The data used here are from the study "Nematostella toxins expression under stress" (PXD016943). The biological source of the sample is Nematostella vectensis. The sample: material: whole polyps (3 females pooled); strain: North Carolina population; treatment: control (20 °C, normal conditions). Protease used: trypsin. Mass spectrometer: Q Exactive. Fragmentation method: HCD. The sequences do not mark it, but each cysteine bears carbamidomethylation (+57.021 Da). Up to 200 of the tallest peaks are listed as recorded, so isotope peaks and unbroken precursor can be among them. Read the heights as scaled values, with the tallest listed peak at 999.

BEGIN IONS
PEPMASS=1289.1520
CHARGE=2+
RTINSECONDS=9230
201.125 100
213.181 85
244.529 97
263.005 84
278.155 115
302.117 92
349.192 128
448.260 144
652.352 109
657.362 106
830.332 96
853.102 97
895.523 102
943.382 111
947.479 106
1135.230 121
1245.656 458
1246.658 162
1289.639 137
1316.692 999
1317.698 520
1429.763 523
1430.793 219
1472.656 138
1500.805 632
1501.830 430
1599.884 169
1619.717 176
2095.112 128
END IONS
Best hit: MTSLNGNEMVAIAGGLADAEALVAMK
Posterior probability: 90%
Mods: none
Theoretical neutral mass: 2576.2648 Da
Mass error: +9.5 ppm
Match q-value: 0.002
Protein: NADH-ubiquinone oxidoreductase 75 kDa subunit, mitochondrial (NEMVEDRAFT_v1g226219, A7RI03)
Residues: 338-363
Taxon: Nematostella vectensis
Observed mass: 2576.289 Da
Order not shown by the fragments: M1-M9, G14-L22, M25-K26
Ion assignments: {"278.16": "y2", "349.19": "y3", "448.26": "y4", "1245.66": "y13", "1316.69": "y14", "1429.76": "y15", "1500.81": "y16", "1599.88": "y17", "302.12": "b3-H2O", "830.33": "b8-NH3", "201.13": "int(SL)", "1246.66": "y13 iso1", "1317.70": "y14 iso1"}